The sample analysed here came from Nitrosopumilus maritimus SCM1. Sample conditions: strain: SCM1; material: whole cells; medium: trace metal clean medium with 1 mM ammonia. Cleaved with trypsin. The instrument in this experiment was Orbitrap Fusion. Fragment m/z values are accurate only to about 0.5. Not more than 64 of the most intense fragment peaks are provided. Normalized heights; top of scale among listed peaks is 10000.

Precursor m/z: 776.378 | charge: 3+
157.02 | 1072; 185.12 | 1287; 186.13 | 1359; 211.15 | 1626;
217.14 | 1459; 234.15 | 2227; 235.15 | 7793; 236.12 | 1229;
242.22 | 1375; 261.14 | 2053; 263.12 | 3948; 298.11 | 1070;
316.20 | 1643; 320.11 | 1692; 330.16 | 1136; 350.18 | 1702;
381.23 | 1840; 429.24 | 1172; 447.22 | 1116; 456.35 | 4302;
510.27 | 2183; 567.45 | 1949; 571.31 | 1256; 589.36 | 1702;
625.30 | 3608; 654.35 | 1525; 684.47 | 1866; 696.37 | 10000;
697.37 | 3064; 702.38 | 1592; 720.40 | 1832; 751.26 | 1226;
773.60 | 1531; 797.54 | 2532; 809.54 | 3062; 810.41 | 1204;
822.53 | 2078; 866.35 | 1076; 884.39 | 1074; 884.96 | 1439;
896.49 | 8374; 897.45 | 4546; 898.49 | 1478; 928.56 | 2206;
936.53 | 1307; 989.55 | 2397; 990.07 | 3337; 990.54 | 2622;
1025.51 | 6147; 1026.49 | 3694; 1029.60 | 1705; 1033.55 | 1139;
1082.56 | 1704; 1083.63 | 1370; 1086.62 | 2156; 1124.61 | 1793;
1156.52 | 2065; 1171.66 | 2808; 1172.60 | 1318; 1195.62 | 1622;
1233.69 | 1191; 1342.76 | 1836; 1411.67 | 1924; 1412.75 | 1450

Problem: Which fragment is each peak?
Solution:
| m/z | ion |
|---|---|
| 234.15 | y2+ +SK |
| 381.23 | y3+ +F |
| 510.27 | y4+ +E |
| 625.30 | y5+ +D |
| 696.37 | y6+ +A |
| 809.54 | y7+ +I |
| 896.49 | y8+ +S |
| 1025.51 | y9+ +E |
| 1156.52 | y10+ +M |
| 1411.67 | y13+ +PSA |
| 884.39 | y16++ +LKD |
| 989.55 | y18++ +PI |
| 263.12 | b2+ +DF |
| 350.18 | b3+ +S |
| 447.22 | b4+ +P |
| 1171.66 | b11+ |
| 217.14 | y2-NH3+ |
| 429.24 | b4-H2O+ |
| 235.15 | a2+ |
| 697.37 | y6+ isotope |
| 810.41 | y7+ isotope |
| 897.45 | y8+ isotope |
| 1026.49 | y9+ isotope |
| 1172.60 | b11+ isotope |
| 1412.75 | y13+ isotope |

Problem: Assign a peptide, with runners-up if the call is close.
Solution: DFSPILKDPSAMESIADEFSK (99%)